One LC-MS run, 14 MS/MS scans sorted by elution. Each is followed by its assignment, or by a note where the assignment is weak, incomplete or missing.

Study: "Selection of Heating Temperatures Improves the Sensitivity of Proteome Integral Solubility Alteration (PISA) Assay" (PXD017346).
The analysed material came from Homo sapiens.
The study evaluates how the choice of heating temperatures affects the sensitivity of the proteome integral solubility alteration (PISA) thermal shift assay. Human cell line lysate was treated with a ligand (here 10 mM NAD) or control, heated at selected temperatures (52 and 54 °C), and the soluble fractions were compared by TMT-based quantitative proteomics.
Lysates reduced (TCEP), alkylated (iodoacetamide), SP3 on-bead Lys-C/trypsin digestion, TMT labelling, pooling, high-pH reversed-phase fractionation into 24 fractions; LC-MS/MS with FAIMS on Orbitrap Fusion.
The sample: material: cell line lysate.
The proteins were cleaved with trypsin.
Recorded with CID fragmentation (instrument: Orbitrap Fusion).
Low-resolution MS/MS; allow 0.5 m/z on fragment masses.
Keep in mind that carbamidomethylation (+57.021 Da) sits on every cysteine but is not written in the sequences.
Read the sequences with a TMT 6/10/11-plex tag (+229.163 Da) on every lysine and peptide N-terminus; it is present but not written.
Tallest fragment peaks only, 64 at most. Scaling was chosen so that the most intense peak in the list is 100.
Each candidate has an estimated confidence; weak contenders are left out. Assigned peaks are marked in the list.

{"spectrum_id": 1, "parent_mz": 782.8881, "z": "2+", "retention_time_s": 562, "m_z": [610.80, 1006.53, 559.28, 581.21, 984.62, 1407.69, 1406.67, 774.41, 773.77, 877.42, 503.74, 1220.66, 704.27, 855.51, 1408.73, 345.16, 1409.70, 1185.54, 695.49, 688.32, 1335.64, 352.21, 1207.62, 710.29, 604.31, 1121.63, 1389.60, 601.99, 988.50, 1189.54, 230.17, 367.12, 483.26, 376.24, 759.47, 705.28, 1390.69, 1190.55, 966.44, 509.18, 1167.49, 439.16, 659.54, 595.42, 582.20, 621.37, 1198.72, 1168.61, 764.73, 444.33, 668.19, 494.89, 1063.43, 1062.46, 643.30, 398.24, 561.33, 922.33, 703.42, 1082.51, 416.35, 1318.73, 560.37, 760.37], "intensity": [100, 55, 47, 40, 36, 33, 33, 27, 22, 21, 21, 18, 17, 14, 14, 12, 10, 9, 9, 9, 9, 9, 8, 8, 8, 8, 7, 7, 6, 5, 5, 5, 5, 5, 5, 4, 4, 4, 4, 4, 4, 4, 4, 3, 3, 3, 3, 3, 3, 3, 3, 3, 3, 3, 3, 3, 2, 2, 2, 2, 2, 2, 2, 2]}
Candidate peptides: unidentified

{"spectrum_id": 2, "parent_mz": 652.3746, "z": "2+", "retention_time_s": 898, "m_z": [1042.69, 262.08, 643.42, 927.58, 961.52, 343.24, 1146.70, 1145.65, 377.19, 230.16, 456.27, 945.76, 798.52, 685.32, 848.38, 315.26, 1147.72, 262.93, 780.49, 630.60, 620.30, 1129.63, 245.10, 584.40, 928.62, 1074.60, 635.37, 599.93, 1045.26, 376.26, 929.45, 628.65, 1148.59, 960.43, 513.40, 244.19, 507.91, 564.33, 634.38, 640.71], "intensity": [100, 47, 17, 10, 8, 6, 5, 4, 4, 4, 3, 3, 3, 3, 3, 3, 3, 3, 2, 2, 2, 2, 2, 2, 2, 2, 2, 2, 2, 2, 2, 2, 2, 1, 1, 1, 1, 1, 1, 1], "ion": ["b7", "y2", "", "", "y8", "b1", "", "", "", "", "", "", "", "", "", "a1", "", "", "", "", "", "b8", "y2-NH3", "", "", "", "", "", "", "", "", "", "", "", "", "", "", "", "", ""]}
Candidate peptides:
- ISLQQ[Deamidated]ELSR, uncertain, 40%
- ISLQ[Deamidated]QELSR, outside chance, 30%
- anything else, outside chance, 30%
The peaks do not settle the modification site.

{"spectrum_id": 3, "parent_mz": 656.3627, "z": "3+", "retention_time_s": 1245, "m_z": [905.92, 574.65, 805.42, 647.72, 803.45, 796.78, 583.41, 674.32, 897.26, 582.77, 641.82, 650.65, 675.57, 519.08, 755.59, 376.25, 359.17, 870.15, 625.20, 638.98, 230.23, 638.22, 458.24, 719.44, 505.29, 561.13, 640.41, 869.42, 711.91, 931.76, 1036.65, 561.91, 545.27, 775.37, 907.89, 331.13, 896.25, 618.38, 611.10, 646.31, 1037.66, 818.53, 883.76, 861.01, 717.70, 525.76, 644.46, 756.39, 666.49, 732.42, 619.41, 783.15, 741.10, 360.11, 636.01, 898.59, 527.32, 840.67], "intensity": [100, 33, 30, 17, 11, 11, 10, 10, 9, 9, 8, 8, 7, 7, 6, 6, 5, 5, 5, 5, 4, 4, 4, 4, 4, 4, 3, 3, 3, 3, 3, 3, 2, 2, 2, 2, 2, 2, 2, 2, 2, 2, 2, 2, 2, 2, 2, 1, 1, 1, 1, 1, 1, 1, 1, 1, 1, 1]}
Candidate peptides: unassigned

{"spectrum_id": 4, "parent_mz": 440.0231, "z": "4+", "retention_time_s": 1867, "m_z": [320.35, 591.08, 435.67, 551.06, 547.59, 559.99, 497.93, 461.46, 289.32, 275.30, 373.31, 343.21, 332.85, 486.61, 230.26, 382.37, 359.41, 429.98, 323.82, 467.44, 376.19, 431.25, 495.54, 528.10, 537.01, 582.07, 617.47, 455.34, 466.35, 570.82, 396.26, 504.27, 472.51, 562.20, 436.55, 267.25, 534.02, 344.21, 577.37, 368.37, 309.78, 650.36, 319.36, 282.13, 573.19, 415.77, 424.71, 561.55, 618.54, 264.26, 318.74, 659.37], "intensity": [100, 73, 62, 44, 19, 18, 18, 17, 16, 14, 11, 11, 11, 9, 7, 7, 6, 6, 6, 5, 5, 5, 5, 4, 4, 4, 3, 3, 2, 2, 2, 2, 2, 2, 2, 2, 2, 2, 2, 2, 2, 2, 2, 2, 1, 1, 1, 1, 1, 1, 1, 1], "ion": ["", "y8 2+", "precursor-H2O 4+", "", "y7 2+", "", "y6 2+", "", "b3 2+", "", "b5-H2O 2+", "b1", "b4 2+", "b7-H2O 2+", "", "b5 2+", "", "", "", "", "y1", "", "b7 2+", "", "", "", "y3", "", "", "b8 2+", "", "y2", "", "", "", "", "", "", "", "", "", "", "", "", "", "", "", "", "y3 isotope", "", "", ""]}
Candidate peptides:
- LPHSVLLEIQK with a sodium ion in place of a proton (+21.982 Da) (unlocalised), probable, 90%

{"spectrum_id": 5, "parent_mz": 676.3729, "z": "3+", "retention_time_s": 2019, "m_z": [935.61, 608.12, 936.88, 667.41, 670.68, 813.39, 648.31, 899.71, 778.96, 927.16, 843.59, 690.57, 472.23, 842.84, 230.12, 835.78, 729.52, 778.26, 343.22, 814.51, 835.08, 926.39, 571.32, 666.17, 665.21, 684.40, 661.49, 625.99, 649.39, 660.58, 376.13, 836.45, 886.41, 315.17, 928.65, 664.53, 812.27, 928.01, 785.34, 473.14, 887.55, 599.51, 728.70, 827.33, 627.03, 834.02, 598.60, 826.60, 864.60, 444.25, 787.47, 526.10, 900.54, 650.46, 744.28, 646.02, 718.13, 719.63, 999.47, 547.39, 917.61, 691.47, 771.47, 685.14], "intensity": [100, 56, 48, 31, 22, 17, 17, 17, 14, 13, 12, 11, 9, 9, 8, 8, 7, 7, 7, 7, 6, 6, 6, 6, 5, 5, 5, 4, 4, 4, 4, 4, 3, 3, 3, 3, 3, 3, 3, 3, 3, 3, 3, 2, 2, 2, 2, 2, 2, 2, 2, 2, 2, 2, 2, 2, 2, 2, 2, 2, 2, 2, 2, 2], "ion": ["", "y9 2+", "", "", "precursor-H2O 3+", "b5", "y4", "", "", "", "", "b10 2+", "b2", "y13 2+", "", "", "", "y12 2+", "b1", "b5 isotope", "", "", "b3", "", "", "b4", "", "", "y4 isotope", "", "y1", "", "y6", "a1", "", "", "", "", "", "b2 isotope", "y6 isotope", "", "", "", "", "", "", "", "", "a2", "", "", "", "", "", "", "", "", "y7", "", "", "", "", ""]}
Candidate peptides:
- LEVLESQLSEGSQK and a sodium ion in place of a proton (+21.982 Da), position not fixed by the fragments, probable, 90%

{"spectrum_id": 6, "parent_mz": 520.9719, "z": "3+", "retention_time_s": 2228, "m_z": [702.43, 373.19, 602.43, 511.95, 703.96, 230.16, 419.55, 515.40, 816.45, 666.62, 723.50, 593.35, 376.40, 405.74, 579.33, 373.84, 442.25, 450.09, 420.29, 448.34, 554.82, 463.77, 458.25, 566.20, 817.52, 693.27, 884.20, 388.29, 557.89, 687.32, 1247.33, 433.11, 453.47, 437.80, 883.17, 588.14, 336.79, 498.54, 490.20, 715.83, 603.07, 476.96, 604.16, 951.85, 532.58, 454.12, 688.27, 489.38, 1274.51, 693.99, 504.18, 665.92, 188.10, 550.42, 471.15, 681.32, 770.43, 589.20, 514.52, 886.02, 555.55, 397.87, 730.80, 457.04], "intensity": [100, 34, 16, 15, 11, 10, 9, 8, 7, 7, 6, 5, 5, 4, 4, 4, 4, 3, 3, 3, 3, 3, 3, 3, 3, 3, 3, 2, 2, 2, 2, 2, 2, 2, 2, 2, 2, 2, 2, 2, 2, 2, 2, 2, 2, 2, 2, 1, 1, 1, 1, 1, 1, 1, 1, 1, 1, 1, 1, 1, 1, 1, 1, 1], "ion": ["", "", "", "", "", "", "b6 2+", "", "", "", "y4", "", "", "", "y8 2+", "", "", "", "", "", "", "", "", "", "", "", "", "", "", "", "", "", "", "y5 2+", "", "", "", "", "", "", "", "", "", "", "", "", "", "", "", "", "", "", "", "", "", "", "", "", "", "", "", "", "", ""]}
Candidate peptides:
- SSAIVEIFSK plus a sodium ion in place of a proton (+21.982 Da), site not determined, uncertain, 40%
- anything else, uncertain, 60%

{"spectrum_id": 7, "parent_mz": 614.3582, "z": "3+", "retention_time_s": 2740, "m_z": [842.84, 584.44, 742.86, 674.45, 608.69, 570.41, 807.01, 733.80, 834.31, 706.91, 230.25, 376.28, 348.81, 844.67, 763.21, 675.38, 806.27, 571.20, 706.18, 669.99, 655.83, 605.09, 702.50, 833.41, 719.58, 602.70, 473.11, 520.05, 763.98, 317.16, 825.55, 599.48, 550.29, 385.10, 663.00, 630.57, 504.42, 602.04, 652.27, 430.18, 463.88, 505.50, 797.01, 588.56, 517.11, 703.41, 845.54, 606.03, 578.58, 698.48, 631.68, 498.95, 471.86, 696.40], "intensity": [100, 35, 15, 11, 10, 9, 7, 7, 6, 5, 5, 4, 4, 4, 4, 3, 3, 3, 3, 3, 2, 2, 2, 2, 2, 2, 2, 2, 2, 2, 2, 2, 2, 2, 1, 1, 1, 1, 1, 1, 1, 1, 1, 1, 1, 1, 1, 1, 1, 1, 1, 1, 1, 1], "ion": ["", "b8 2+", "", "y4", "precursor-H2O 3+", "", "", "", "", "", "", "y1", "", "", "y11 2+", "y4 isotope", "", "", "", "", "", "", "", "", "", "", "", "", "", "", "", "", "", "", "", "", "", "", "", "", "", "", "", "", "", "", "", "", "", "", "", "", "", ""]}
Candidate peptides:
- SISLLCLEGLQK + a sodium ion in place of a proton (+21.982 Da) (site open), uncertain, 40%
- anything else, uncertain, 60%

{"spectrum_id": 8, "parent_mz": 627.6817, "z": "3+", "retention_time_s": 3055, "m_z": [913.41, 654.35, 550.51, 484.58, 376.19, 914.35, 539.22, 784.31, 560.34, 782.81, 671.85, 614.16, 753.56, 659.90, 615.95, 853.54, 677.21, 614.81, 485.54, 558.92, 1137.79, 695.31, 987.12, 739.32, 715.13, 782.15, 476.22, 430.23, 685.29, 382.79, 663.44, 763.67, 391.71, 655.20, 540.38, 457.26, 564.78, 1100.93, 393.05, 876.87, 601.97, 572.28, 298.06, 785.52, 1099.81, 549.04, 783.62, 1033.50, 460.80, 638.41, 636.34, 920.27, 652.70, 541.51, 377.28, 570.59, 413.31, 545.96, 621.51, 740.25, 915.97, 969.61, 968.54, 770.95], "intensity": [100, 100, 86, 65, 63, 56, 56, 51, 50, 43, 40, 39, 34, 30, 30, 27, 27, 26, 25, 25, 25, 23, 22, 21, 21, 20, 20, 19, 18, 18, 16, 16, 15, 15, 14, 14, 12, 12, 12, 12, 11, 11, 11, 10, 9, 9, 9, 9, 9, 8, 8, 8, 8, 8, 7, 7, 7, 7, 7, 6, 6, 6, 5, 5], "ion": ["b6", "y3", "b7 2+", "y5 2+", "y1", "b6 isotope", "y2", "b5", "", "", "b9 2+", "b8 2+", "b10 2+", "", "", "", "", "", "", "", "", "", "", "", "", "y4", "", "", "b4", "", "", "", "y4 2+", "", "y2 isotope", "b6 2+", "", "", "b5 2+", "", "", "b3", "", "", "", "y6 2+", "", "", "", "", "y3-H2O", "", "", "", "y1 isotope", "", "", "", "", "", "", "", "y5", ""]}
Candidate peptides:
- VGWLVEWQDYK, secure, 99%
Mods: only the fixed ones | Molecular formula: C85[13C]8H135N17[15N]2O22 | Share of listed intensity explained: 55% | Residues whose order the peaks leave open: V1-W3

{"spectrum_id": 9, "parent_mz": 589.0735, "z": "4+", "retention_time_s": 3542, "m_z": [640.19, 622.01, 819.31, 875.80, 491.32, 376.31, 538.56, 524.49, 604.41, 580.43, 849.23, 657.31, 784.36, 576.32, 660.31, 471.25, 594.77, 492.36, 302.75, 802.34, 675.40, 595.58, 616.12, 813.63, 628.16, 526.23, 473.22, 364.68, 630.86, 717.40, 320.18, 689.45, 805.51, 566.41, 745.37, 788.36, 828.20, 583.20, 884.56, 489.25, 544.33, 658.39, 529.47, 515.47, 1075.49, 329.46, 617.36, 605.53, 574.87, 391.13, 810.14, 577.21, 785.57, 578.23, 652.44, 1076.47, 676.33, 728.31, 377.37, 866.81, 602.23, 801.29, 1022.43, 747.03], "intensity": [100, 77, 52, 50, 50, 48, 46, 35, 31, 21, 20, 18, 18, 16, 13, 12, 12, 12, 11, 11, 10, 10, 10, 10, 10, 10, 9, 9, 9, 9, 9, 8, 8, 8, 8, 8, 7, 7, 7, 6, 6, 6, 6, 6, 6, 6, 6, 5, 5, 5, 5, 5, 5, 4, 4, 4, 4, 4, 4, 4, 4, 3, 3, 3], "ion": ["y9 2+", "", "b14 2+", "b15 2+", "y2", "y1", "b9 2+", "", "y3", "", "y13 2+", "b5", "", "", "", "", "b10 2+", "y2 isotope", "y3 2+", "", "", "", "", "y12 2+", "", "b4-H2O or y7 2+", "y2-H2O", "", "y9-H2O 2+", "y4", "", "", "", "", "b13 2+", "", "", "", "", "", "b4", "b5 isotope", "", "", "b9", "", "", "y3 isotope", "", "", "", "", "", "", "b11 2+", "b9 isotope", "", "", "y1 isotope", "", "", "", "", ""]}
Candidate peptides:
- LGGSLADS[Dehydrated]YLDEGFLLDK, uncertain, 45%
- LGGSLAD[Dehydrated]SYLDEGFLLDK, uncertain, 40%
- anything else, outside chance, 15%
The peaks do not settle the modification site.

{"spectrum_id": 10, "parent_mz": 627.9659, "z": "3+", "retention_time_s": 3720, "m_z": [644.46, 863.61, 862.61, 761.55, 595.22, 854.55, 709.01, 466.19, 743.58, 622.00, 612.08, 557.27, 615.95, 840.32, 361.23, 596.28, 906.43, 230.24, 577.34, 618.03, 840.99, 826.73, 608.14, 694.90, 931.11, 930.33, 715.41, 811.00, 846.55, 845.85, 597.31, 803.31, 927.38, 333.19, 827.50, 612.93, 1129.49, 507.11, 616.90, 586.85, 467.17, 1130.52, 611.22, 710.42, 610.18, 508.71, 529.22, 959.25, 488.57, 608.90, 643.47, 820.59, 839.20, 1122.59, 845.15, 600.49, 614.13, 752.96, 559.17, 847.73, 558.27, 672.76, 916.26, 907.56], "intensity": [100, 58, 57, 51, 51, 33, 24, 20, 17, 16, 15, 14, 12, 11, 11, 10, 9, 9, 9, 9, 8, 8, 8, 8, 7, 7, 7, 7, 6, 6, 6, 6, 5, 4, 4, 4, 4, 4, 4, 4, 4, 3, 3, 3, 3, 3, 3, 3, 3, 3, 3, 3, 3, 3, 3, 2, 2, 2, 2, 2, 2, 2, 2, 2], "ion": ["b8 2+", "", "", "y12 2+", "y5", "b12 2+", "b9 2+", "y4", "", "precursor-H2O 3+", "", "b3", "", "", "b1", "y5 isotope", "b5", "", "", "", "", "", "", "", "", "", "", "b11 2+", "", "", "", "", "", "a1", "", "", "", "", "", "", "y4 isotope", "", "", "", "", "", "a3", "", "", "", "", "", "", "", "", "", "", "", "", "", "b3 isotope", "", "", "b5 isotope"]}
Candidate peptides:
- MPVWYIMDEFGSR with a sodium ion in place of a proton (+21.982 Da); the site is not settled, probable, 90%

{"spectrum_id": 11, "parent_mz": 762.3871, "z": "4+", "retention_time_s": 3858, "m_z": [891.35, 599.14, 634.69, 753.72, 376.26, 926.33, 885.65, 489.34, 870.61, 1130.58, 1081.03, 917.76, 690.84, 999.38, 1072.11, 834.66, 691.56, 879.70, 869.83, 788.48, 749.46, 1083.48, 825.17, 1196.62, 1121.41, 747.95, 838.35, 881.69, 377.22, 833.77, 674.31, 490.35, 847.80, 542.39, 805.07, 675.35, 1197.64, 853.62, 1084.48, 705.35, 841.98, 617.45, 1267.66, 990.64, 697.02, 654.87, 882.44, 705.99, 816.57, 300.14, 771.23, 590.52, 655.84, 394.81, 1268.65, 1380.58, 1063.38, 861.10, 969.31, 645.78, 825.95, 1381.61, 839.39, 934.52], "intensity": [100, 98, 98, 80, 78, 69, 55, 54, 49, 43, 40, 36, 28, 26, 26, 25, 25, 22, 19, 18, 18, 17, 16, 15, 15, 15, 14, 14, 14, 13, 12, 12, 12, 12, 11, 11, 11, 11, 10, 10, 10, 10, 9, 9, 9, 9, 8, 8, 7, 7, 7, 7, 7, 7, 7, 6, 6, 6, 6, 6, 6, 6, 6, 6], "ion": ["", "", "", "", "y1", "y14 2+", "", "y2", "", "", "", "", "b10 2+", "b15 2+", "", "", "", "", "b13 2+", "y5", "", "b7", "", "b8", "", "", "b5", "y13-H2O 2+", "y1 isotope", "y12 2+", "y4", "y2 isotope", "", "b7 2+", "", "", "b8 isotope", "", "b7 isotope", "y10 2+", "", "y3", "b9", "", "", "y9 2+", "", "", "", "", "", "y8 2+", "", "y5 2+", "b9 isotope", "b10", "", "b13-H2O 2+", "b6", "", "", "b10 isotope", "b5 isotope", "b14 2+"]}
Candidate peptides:
- CLDGYMNIALEQTEEYVNGQLK, secure, 99%
Mods: only the fixed ones | Molecular formula: C127[13C]8H214N30[15N]2O43S2 | Share of listed intensity explained: 37% | Residues whose order the peaks leave open: C1-Y5, E11-Q12, Y16-V17

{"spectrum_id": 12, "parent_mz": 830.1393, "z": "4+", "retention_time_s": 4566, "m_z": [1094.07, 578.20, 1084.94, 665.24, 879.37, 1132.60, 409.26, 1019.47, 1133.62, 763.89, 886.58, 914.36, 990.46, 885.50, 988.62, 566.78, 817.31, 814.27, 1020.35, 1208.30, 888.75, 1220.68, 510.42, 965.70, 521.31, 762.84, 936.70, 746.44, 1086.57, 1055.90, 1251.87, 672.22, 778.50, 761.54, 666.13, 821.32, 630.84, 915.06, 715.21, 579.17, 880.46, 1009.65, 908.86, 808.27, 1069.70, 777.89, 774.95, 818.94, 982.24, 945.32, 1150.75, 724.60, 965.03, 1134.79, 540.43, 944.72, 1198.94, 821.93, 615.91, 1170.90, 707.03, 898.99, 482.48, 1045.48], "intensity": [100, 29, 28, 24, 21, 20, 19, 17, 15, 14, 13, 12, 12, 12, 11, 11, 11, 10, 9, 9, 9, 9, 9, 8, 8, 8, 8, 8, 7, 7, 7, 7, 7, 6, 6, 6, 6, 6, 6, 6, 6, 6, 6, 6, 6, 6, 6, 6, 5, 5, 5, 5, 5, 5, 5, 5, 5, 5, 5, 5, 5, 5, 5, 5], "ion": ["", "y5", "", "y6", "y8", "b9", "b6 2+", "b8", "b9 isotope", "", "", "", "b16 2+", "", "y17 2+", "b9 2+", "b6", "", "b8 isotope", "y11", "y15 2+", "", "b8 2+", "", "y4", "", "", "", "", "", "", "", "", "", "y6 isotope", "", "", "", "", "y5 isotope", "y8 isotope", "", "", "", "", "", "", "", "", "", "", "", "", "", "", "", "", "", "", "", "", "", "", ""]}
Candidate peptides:
- LMSANASDLPLSIECFMN[Deamidated]DVDVSGTMNR, favoured, 70%
- anything else, outside chance, 30%

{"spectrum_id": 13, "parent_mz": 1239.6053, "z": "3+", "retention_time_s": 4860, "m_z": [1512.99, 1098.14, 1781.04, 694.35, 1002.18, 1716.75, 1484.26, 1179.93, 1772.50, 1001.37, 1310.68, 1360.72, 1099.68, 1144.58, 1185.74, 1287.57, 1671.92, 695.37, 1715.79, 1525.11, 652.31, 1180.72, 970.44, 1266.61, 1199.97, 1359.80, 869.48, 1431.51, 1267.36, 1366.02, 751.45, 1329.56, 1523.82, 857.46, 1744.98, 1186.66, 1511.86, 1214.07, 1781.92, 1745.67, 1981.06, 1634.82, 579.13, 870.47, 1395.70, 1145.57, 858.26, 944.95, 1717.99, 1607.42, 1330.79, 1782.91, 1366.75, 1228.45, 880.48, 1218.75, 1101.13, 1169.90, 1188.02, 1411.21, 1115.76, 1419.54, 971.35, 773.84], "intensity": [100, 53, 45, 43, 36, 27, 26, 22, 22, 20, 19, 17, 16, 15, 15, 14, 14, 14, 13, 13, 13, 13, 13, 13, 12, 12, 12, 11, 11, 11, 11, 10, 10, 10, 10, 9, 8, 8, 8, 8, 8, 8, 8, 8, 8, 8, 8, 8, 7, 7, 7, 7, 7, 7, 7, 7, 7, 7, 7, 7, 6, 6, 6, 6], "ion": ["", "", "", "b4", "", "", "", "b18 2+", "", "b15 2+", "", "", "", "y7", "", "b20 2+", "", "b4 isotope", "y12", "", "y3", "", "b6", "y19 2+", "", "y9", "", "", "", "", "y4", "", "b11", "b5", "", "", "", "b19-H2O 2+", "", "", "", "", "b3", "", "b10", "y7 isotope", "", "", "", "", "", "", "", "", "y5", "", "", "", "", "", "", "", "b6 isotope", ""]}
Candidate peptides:
- GYEDYLQSPLQPLMDNLESQTYEVFEK + a sodium ion in place of a proton (+21.982 Da) (site open), probable, 90%

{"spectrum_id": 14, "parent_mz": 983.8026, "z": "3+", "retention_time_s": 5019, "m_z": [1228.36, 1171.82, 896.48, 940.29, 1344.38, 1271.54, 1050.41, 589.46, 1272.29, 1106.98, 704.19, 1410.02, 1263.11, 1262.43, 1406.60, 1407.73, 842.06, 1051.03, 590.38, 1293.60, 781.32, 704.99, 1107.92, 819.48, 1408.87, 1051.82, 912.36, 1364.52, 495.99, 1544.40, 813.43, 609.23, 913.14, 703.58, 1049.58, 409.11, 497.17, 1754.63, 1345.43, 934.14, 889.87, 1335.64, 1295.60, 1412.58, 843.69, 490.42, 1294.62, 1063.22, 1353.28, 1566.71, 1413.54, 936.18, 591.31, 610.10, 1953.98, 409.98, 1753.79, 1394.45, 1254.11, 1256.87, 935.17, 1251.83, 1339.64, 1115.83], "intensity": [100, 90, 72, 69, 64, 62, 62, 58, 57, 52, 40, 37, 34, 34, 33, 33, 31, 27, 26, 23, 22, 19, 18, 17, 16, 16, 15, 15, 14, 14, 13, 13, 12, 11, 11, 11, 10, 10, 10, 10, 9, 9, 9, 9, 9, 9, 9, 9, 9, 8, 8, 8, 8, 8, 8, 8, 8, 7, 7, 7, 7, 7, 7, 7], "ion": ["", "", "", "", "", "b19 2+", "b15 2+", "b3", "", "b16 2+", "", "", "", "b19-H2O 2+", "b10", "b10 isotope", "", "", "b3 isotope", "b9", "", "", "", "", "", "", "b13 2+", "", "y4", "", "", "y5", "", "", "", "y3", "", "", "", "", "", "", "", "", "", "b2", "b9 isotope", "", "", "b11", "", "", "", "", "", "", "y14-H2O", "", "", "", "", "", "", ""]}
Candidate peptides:
- FLVPDMMDDICQEQFLELSYLN, probable, 90%
Mods: only the fixed ones | Molecular formula: C129[13C]4H202N27[15N]O41S3 | Share of listed intensity explained: 32% | Residues whose order the peaks leave open: F1-L2, P4-D9, Q12-E13, Q14-F15, Y20-N22